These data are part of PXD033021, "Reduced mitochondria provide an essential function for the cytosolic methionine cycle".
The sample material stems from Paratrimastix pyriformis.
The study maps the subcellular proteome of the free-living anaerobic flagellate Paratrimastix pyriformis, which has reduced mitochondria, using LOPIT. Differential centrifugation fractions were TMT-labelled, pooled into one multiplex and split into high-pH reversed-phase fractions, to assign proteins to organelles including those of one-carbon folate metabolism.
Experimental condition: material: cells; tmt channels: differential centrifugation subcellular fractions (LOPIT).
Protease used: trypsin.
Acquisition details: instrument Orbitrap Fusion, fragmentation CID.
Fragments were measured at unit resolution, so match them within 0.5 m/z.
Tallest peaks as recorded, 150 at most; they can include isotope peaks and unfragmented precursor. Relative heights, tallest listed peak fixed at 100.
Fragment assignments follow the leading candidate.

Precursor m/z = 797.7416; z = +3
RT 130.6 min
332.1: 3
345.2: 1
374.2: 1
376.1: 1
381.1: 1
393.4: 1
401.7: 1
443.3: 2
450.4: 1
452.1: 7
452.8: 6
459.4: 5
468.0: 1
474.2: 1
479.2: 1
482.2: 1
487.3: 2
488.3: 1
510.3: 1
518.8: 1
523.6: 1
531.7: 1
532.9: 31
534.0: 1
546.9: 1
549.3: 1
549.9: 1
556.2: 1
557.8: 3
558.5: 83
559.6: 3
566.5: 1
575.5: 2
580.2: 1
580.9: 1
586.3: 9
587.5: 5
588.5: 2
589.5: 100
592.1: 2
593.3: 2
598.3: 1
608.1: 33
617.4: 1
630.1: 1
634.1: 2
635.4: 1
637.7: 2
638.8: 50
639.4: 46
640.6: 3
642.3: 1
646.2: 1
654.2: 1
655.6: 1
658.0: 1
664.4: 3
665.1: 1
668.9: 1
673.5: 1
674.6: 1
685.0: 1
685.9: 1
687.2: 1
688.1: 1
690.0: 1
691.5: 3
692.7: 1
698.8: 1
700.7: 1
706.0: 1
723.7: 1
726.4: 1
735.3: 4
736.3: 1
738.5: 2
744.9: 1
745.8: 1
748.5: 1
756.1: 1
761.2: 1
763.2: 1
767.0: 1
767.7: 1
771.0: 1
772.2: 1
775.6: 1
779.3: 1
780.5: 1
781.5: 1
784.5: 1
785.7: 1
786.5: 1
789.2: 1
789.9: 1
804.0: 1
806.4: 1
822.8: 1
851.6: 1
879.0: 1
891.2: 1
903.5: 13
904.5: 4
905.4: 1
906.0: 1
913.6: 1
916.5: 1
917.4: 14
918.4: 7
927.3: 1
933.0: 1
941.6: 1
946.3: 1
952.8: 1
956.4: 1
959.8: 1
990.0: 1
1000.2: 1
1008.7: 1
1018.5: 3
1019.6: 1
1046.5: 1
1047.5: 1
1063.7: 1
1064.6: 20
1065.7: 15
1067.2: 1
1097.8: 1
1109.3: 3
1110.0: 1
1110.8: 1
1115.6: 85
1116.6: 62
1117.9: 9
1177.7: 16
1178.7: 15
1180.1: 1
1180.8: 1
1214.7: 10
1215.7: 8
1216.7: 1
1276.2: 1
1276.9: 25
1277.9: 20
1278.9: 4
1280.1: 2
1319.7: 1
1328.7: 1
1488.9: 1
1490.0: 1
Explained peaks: b9^2 at 589.5, y10 at 1115.6, y10^2 at 558.5, y10 M+1 at 1116.6, b10^2 at 638.8, y11^2 at 608.1, b8^2 at 532.9, b10 at 1276.9, b10 M+1 at 1277.9, b8 at 1064.6, b9 at 1177.7, b8 M+1 at 1065.7, b9 M+1 at 1178.7, b7 at 917.4, y8 at 903.5, y11 at 1214.7, y11 M+1 at 1215.7, b7 M+1 at 918.4, a3 at 459.4, y8 M+1 at 904.5, y12^2 at 664.4, y9 at 1018.5, b19^2 at 1109.3, b3 at 487.3, y9 M+1 at 1019.6, b3 M+1 at 488.3
Best hit: [+229.1629]-SGLVSEDFIVPDPATC[+57.0215]EGIR (prob. 0.99)
Modifications: a TMT 6/10/11-plex tag on the N-terminus and carbamidomethylation on C16
Calculated monoisotopic mass: 2390.1991 Da
Precursor mass error: +1.6 ppm
Intensity explained: 77%
Backbone bonds with an ion: 8 of 19
From protein: DNA-directed RNA polymerase subunit beta (PAPYR_7509, A0ABQ8UHD9)
Location: 828-847
Neutral mass: 2390.203 Da
Stretches of unproven order: S1-L3, V4-D7, P13-I19